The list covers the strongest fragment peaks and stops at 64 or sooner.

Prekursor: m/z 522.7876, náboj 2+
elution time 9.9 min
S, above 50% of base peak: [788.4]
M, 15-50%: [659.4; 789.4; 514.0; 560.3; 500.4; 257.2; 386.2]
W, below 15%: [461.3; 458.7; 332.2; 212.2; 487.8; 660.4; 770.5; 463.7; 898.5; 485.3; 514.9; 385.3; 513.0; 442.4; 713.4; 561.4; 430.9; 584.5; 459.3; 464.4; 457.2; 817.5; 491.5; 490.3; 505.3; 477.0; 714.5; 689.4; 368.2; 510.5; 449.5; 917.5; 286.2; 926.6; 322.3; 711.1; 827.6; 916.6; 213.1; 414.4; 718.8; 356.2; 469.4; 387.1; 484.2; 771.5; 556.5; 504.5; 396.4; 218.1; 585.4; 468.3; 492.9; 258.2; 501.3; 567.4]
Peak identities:
mz,ion
257.2,b2
332.2,y3
368.2,b3-H2O
386.2,b3
387.1,b3 isotope
458.7,y8++
461.3,y4
485.3,b4
514.0,prec-H2O++
560.3,y5
561.4,y5 isotope
584.5,b5
585.4,b5 isotope
659.4,y6
660.4,y6 isotope
713.4,b6
714.5,b6 isotope
770.5,y7-H2O
788.4,y7
789.4,y7 isotope
827.6,b7
Proposed peptide: (+57.02)-AKEVVENAK
Conf.: moderate, 75%
Could also be: AK(+57.02)EVVENAK (very low, 5%); another sequence or form (very low, 20%)
The peaks do not settle the modification site.
Neutral mass: 1043.561 Da

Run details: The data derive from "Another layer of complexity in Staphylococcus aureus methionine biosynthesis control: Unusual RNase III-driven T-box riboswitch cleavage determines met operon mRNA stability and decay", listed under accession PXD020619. The biological material was derived from Staphylococcus aureus subsp. aureus str. Newman. Enzymatic digestion was performed using trypsin. The experiment used CID for fragmentation. Fragment masses are of low resolution, good to about 0.5 m/z.